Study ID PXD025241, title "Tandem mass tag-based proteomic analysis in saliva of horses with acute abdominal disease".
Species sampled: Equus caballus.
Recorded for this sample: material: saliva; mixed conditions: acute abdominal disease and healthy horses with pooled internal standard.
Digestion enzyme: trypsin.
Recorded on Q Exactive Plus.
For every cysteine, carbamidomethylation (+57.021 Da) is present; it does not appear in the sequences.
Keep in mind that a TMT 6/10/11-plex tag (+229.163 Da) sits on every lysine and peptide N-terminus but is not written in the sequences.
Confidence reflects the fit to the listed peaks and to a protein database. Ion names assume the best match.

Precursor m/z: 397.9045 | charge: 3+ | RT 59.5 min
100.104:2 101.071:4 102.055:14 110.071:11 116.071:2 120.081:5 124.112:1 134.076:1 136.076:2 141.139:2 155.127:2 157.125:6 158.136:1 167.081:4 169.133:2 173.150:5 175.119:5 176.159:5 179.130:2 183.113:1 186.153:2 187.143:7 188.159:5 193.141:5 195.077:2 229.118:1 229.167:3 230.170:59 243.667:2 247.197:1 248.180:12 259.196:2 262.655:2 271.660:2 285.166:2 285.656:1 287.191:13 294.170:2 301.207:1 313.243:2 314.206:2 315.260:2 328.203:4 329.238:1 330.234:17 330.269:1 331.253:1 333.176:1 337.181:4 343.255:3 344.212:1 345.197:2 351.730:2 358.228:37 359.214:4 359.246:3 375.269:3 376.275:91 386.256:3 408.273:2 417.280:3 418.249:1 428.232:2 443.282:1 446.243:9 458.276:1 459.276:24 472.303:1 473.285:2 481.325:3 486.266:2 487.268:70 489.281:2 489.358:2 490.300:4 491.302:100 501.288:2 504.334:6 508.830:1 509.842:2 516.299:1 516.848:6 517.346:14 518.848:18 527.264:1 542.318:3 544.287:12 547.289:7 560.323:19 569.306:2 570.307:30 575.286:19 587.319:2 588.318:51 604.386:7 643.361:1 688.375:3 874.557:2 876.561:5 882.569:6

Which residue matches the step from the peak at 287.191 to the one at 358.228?
The observed gap, 71.037, agrees with the residue mass of alanine (A), 71.037.

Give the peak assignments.
y(2) at 491.302, y(1) at 376.275, b(3) at 487.268, cleaved tag at 230.170, b(4) at 588.318, b(2) at 358.228, b(4)-H2O at 570.307, a(3) at 459.276, a(4) at 560.323, a(2) at 330.234, imm. E at 102.055, b(1) at 287.191, y(3) at 604.386, y(1)-NH3 at 359.246, a(1) at 259.196, internal ID at 229.118, y(4)-H2O(2+) at 344.212

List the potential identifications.
GAETIDK, near certain

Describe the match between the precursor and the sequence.
That is an error of +0.4 ppm, since the calculated m/z is 397.9044.

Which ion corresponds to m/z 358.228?
Assignment for m/z 358.228: b(2), i.e. the first 2 residues (GA), charge 1+.

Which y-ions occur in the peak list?
y1, y2 and y3.

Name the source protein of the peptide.
BPI fold containing family A member 2 (BPIFA2, F7DU87), residues 43 to 49; it is shared, with other genes numbering 1.